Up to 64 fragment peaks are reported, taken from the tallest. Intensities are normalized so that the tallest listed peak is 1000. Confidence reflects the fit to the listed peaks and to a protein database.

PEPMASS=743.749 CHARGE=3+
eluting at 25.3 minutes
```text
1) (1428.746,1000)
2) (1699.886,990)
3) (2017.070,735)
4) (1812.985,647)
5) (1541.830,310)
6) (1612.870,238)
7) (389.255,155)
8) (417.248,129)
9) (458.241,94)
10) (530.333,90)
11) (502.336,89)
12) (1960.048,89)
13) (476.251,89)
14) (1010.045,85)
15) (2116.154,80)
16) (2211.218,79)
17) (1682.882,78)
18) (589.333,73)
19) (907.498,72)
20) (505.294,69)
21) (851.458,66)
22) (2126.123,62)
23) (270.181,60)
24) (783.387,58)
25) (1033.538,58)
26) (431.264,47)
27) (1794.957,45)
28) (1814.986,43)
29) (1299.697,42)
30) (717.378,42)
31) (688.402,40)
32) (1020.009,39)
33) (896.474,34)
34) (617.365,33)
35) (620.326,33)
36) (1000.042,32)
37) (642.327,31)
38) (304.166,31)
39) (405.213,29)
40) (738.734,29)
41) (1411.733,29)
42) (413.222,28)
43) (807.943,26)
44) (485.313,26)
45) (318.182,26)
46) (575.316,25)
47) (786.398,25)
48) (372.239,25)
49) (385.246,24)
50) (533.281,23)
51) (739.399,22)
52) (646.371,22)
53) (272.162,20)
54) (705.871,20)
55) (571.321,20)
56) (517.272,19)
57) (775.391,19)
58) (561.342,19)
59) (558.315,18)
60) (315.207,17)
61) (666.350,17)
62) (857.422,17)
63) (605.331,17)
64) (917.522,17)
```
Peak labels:
* 505.294 = y4
* 620.326 = y5
* 783.387 = y6
* 896.474 = y7
* 1033.538 = y8
* 517.272 = y8(2+)
* 666.350 = y11(2+)
* 1428.746 = y12
* 1541.830 = y13
* 1612.870 = y14
* 1699.886 = y15
* 1812.985 = y16
* 1960.048 = y17
* 2017.070 = y18
* 2116.154 = y19
* 270.181 = b3
* 417.248 = b4
* 530.333 = b5
* 617.365 = b6
* 688.402 = b7
* 1411.733 = y12-17
* 705.871 = y12-18(2+)
* 1682.882 = y15-17
* 1794.957 = y16-18
* 1000.042 = y18-18(2+)
* 389.255 = a4
* 502.336 = a5
* 272.162 = int ISA
* 304.166 = int VGF
* 318.182 = int GFI
* 385.246 = int ISAI
* 405.213 = int GFIS
* 533.281 = int PANIH
* 646.371 = int PANIHI
Possible identities:
1) LVGFISAIPANIHIYDTEKK (prob. 99%)
Modified residues: none; Calculated monoisotopic mass: 2228.2205 Da; Matched intensity: 81%; Order taken from the database: A10-I12, T17-K20

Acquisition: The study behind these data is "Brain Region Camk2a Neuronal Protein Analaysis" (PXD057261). Species: Mus musculus. Sample conditions: extract: BONCAT-labelled protein enrichment (DBCO beads). Digestion of the proteins employed trypsin. Tandem mass spectra were obtained on timsTOF Pro.